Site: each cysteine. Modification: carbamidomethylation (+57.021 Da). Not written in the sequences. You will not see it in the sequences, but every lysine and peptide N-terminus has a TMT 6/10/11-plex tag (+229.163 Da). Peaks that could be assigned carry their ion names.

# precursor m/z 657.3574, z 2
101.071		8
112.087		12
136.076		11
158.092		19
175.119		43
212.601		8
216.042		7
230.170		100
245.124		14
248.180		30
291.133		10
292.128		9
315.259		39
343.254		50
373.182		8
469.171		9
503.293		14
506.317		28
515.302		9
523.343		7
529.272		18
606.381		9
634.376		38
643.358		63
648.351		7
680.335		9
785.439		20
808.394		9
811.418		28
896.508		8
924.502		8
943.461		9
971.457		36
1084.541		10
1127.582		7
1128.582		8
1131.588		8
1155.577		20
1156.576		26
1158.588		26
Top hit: unknown

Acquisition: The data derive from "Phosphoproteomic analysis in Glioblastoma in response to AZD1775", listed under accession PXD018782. The sample comes from Homo sapiens. Experimental condition: strain: patient-derived xenograft line GBM84; material: glioblastoma xenograft tumour tissue; health: glioblastoma; method: TMT10plex labelling. Enzyme: trypsin. Method used for fragmentation: HCD.